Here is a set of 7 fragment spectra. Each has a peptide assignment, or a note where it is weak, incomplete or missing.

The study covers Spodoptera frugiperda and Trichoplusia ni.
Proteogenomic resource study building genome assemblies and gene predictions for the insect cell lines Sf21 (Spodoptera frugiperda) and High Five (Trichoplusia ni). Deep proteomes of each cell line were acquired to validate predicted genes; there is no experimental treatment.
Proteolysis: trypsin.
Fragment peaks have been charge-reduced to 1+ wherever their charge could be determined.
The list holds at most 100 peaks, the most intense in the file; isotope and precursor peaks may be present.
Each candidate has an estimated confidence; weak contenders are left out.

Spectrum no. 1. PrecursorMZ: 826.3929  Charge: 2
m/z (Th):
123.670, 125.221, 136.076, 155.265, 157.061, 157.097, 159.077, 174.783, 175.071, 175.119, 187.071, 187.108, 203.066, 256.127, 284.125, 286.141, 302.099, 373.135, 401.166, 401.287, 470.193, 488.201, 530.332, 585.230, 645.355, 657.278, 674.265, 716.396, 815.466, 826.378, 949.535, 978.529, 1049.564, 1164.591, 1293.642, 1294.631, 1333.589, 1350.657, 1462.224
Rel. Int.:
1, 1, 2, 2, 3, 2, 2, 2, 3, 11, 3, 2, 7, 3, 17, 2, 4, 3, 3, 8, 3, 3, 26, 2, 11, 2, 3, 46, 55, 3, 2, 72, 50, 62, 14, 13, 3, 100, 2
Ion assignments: y1 175.119; y3 401.287; y4 530.332; y5 645.355; y6 716.396; y7 815.466; y8 978.529; y9 1049.564; y10 1164.591; y11 1293.642; y12 1350.657; b2 203.066; b5 488.201; b7 674.265; b3-H2O 284.125; b5-H2O 470.193; a2 175.071; internal-VG 157.097; internal-GE-CO 159.077; internal-GE 187.071; internal-SV 187.108; internal-VGE 286.141; internal-GED 302.099; internal-GEDA 373.135; internal-VGED 401.166; imm Y 136.076
Proposed peptide: N[Deamidated]SVGEDAYVADELIR
Estimated probability: 0.98
Next best: n/a
Calculated mass: 1650.7737 Da
Matched intensity: 93%
Backbone bonds with an ion: 12 of 14
Protein: Aminopeptidase W07G4.4 (LOC113506144, A0A7E5WVD4)
Protein's organism: Trichoplusia ni

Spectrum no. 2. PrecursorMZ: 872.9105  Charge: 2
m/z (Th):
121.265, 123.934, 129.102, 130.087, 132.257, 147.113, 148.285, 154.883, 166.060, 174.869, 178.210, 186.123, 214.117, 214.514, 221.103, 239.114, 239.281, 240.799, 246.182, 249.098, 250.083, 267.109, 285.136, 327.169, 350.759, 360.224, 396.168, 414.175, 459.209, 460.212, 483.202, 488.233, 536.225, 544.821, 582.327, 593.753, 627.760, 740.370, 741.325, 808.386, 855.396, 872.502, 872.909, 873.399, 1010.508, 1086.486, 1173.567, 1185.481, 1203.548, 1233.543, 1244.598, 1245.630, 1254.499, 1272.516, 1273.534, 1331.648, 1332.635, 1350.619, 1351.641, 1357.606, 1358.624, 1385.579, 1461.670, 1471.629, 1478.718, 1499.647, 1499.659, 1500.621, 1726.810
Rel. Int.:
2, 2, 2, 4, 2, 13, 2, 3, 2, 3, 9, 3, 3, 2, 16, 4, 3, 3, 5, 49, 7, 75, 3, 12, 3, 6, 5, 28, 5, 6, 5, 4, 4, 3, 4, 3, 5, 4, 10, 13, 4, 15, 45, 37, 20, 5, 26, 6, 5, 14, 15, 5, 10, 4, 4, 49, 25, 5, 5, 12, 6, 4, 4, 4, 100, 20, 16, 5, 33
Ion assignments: y1 147.113; y2 246.182; y3 360.224; y9 1010.508; y10 1173.567; y11 1244.598; y12 1331.648; y13 1478.718; y14 2+ 808.386; b2 267.109; b3 414.175; b10 1185.481; b11 1272.516; b12 1385.579; b13 1499.647; y1-H2O 129.102; y1-NH3 130.087; y13-NH3 1461.670; b2-H2O 249.098; b3-H2O 396.168; b4-H2O 483.202; b11-H2O 1254.499; b11-H2O 2+ 627.760; b13-H2O 2+ 741.325; a2 239.114; a12 1357.606; p 2+ 872.909; internal-NV-CO 186.123; internal-NV 214.117; internal-HF 285.136
Proposed peptide: EHFSAYGEIESINVK and a sodium ion in place of a proton (+21.982 Da), position not fixed by the fragments
Estimated probability: 0.90
Next best: n/a
Protein: RNA-binding protein squid isoform X1 (LOC113493348, A0A7E5VFM7)
Protein's organism: Trichoplusia ni

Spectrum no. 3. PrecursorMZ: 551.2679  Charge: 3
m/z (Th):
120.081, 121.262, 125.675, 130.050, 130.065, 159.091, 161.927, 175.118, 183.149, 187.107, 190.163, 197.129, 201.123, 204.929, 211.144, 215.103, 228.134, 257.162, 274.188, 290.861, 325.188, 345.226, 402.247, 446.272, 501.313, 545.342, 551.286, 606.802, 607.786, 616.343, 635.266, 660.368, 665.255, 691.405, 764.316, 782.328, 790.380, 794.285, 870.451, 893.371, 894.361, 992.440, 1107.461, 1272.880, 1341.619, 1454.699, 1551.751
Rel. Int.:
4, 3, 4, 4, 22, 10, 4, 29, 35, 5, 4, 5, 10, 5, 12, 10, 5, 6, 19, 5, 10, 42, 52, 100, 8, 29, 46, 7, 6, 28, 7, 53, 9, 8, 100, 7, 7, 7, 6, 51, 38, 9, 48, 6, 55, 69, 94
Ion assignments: y1 175.118; y2 274.188; y3 345.226; y4 446.272; y5 545.342; y6 660.368; b2 197.129; b6 764.316; b7 893.371; b8 992.440; b9 1107.461; y2-NH3 257.162; internal-PI-CO 183.149; internal-VD-CO 187.107; internal-VT 201.123; internal-PI 211.144; internal-VD 215.103; internal-PIE[Cation:Al]WD 665.255; imm W 159.091
Proposed peptide: VPIEWDEVDVTAVR, carrying an aluminium ion in place of three protons (+23.958 Da) at an undetermined site
Estimated probability: 0.90
Next best: n/a

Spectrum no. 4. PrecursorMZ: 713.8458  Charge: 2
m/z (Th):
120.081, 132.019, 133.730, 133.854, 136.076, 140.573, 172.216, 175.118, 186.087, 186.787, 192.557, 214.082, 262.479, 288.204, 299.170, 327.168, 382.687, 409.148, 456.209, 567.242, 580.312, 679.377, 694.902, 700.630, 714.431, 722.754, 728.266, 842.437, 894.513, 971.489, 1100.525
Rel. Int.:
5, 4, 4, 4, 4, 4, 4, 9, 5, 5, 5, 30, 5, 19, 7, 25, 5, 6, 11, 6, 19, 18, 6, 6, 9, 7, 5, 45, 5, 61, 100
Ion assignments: y1 175.118; y2 288.204; y4 580.312; y5 679.377; y6 842.437; y7 971.489; y8 1100.525; b2 214.082; b3 327.168; b4 456.209; b5-H2O 567.242; a2 186.087; a3 299.170; imm Y 136.076
Proposed peptide: [Formyl]-NALEEYVYELR
Estimated probability: 0.90
Next best: n/a
Calculated mass: 1425.6776 Da
Matched intensity: 80%
Backbone bonds with an ion: 8 of 10

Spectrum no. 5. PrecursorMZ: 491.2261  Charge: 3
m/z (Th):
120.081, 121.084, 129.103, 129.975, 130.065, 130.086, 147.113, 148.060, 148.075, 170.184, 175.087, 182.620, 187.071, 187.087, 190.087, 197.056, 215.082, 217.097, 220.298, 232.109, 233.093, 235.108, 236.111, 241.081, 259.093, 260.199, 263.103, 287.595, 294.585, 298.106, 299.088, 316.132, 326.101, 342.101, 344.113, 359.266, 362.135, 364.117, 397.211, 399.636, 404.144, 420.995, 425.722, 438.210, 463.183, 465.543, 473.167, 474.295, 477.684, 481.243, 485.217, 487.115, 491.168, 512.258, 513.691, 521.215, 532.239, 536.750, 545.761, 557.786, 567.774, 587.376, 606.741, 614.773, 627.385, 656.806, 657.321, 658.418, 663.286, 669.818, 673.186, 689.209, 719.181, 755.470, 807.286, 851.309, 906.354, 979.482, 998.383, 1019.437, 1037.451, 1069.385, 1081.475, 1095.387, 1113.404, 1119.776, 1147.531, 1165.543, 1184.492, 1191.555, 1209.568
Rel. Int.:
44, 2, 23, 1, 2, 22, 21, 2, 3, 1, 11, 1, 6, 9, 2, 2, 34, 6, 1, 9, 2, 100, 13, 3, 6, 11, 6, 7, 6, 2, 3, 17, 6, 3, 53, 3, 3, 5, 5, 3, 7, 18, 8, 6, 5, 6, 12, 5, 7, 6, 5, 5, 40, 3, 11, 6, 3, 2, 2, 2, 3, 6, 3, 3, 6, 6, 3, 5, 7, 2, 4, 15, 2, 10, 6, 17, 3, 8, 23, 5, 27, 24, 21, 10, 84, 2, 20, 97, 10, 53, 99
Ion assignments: y1 147.113; y2 260.199; y3 359.266; y4 474.295; y5 587.376; y6 658.418; y7 755.470; y9 2+ 512.258; y11 1209.568; b2 263.103; b9 998.383; b10 1113.404; y1-H2O 129.103; y1-NH3 130.086; y10-H2O 2+ 567.774; y11-H2O 1191.555; y12-H2O 2+ 669.818; b10-H2O 1095.387; a2 235.108; p-H2O 3+ 485.217; internal-GE 187.071; internal-PALD 397.211; imm F 120.081; imm F isotope 121.084; a2 isotope 236.111
Proposed peptide: DFGEETPALDVLK and a calcium ion in place of two protons (+37.947 Da), position not fixed by the fragments
Estimated probability: 0.90
Next best: n/a

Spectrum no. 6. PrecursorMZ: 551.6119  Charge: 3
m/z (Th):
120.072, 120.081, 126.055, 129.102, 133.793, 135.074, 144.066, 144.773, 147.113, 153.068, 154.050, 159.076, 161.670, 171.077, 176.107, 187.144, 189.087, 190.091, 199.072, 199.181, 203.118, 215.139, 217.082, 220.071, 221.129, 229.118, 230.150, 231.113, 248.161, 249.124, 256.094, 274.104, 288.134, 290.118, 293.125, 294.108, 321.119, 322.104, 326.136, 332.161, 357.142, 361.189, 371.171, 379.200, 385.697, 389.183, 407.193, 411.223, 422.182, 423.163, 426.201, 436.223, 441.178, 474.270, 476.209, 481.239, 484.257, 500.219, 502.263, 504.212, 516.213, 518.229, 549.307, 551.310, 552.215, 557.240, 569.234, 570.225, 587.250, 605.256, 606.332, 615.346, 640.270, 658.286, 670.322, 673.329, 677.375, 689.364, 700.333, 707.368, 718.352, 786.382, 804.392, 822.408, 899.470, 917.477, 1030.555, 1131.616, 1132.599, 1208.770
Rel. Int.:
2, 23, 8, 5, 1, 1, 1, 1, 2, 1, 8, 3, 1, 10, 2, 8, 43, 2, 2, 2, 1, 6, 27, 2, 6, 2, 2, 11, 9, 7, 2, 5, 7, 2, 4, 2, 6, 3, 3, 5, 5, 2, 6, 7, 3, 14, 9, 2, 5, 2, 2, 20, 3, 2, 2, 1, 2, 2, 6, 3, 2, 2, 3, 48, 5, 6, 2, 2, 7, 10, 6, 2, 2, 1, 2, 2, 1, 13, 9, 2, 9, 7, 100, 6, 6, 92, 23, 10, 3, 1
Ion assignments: none
Proposed peptide: none found

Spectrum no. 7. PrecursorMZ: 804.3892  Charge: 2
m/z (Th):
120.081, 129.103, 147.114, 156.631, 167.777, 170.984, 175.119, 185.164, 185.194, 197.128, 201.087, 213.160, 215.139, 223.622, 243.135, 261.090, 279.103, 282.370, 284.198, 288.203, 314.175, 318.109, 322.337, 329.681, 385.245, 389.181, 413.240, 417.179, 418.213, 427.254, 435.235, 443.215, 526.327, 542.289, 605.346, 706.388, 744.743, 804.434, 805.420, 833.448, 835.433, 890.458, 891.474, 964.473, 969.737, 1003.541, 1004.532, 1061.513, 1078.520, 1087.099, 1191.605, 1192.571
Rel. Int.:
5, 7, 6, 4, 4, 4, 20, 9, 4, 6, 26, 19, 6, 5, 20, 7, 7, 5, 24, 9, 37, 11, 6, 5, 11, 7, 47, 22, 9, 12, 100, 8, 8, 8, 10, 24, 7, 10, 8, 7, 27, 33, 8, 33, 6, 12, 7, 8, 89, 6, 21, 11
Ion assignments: y1 175.119; y3 435.235; y5 605.346; y6 706.388; y7 835.433; y7 2+ 418.213; y8 964.473; y9 1078.520; y10 1191.605; b2 261.090; b3 318.109; b4 417.179; a4 389.181; internal-VL-CO 185.164; internal-VL 213.160
Proposed peptide: D[Dehydrated]YGVLNEETGIPYR
Estimated probability: 0.85
Next best: n/a
Calculated mass: 1606.7627 Da
Matched intensity: 50%
Backbone bonds with an ion: 10 of 13
Protein: thioredoxin-dependent peroxiredoxin (LOC113493007, A0A7E5VE60)
Protein's organism: Trichoplusia ni